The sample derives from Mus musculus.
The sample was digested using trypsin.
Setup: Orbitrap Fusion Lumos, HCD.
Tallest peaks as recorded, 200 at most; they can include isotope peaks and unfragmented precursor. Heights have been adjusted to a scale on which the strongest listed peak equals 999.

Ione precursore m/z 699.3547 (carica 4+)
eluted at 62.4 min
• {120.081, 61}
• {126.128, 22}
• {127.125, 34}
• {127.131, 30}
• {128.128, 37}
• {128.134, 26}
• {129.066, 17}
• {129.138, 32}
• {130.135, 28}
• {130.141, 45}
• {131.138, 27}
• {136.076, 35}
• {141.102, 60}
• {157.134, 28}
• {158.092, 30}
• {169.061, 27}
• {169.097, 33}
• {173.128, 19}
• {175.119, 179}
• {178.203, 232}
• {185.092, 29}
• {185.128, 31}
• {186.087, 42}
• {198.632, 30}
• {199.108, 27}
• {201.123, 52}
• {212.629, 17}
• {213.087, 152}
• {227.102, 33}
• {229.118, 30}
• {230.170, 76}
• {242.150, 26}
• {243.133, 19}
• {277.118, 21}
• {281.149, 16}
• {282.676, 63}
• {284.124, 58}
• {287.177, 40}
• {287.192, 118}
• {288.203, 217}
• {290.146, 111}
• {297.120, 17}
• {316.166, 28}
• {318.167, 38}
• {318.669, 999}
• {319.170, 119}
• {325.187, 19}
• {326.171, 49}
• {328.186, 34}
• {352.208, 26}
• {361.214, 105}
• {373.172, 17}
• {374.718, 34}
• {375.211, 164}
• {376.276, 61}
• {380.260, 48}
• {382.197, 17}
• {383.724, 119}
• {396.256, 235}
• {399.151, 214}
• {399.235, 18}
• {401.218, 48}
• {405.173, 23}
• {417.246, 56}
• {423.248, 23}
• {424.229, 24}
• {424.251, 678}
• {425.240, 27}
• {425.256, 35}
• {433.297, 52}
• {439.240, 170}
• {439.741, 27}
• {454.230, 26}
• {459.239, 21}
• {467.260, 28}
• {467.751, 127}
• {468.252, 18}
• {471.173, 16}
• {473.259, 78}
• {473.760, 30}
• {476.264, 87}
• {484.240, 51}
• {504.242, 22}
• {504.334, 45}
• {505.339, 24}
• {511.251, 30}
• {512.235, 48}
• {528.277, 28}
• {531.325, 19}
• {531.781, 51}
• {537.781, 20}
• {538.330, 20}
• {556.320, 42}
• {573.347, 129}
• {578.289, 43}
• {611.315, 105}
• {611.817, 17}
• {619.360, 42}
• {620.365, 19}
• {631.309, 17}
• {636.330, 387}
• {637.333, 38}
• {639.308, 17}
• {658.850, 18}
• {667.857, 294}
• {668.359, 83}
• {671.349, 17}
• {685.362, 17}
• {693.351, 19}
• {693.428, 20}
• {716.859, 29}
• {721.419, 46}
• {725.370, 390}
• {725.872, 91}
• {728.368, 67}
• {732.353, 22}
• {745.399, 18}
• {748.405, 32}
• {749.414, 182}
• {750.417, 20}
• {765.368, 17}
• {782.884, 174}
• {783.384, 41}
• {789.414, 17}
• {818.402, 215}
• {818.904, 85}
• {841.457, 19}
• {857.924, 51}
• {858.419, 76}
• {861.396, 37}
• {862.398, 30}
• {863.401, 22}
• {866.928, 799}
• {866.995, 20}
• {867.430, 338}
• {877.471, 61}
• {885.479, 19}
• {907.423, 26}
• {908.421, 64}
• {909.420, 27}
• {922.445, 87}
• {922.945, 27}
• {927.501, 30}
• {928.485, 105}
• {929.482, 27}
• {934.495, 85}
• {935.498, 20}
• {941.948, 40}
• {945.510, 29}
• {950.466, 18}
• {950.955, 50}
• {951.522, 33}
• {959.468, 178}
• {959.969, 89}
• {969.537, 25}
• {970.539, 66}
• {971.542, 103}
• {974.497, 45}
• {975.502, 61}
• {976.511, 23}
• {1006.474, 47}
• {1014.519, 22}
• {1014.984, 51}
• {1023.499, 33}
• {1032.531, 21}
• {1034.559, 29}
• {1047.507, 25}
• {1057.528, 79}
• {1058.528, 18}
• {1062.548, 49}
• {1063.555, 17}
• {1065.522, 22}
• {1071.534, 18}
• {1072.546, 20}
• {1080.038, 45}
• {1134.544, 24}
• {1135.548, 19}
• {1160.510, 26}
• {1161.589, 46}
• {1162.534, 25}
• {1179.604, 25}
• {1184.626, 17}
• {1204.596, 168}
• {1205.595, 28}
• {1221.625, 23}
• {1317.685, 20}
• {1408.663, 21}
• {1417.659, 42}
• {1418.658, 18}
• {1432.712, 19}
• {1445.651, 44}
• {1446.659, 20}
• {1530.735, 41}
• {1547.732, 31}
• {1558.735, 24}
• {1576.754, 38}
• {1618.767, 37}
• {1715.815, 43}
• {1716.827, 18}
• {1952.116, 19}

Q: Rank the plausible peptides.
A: (+229.16)-GHPDLQGQPADDIFESIGDRELR
Probability: 0.99

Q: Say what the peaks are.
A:
* 175.119 = y1 +R
* 288.203 = y2 +L
* 417.246 = y3 +E
* 573.347 = y4 +R
* 287.177 = y4²⁺
* 745.399 = y6 +GD
* 945.510 = y8 +SI
* 473.259 = y8²⁺
* 537.781 = y9²⁺ +E
* 1221.625 = y10 +F
* 611.315 = y10²⁺
* 667.857 = y11²⁺ +I
* 725.370 = y12²⁺ +D
* 782.884 = y13²⁺ +D
* 818.402 = y14²⁺ +A
* 866.928 = y15²⁺ +P
* 578.289 = y15³⁺
* 959.468 = y17²⁺ +GQ
* 1023.499 = y18²⁺ +Q
* 1080.038 = y19²⁺ +L
* 287.192 = b1 +(+229.16)-G
* 424.251 = b2 +H
* 212.629 = b2²⁺
* 636.330 = b4 +PD
* 318.669 = b4²⁺
* 749.414 = b5 +L
* 375.211 = b5²⁺
* 877.471 = b6 +Q
* 439.240 = b6²⁺
* 934.495 = b7 +G
* 467.751 = b7²⁺
* 1062.548 = b8 +Q
* 531.781 = b8²⁺
* 158.092 = y1-NH3
* 399.235 = y3-H2O
* 556.320 = y4-NH3
* 671.349 = y5-NH3
* 728.368 = y6-NH3
* 841.457 = y7-NH3
* 927.501 = y8-H2O
* 928.485 = y8-NH3
* 1057.528 = y9-NH3
* 1204.596 = y10-NH3
* 1317.685 = y11-NH3
* 658.850 = y11-H2O²⁺
* 1432.712 = y12-NH3
* 716.859 = y12-NH3²⁺
* 1547.732 = y13-NH3
* 1618.767 = y14-NH3
* 1715.815 = y15-NH3
* 857.924 = y15-H2O²⁺
* 858.419 = y15-NH3²⁺
* 922.445 = y16-NH3²⁺
* 950.466 = y17-H2O²⁺
* 950.955 = y17-NH3²⁺
* 1014.984 = y18-NH3²⁺
* 1071.534 = y19-NH3²⁺
* 459.239 = b7-NH3²⁺
* 396.256 = a2
* 721.419 = a5
* 1034.559 = a8
* 141.102 = int. PA-CO
* 169.097 = int. PA
* 173.128 = int. SI-CO
* 185.092 = int. PD-CO
* 186.087 = int. QG
* 201.123 = int. SI
* 213.087 = int. PD
* 229.118 = int. DL
* 242.150 = int. LQ
* 243.133 = int. EL
* 277.118 = int. FE
* 284.124 = int. PAD
* 326.171 = int. PDL
* 373.172 = int. SIGD
* 399.151 = int. PADD
* 454.230 = int. PDLQ
* 511.251 = int. PDLQG
* 512.235 = int. PADDI
* 639.308 = int. PDLQGQ
* 120.081 = immonium F
* 230.170 = whole tag
* 126.128 = tag reporter
* 127.125 = tag reporter
* 127.131 = tag reporter
* 128.128 = tag reporter
* 128.134 = tag reporter
* 129.138 = tag reporter
* 130.135 = tag reporter
* 130.141 = tag reporter
* 131.138 = tag reporter
* 319.170 = b4²⁺ M+1
* 425.256 = b2 M+1
* 439.741 = b6²⁺ M+1
* 468.252 = b7²⁺ M+1
* 473.760 = y8²⁺ M+1
* 611.817 = y10²⁺ M+1
* 637.333 = b4 M+1
* 668.359 = y11²⁺ M+1
* 725.872 = y12²⁺ M+1
* 750.417 = b5 M+1
* 783.384 = y13²⁺ M+1
* 818.904 = y14²⁺ M+1
* 867.430 = y15²⁺ M+1
* 922.945 = y16-NH3²⁺ M+1
* 929.482 = y8-NH3 M+1
* 935.498 = b7 M+1
* 959.969 = y17²⁺ M+1
* 1058.528 = y9-NH3 M+1
* 1063.555 = b8 M+1
* 1205.595 = y10-NH3 M+1
* 1716.827 = y15-NH3 M+1

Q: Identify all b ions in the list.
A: b1, b2, b4, b5, b6, b7 and b8.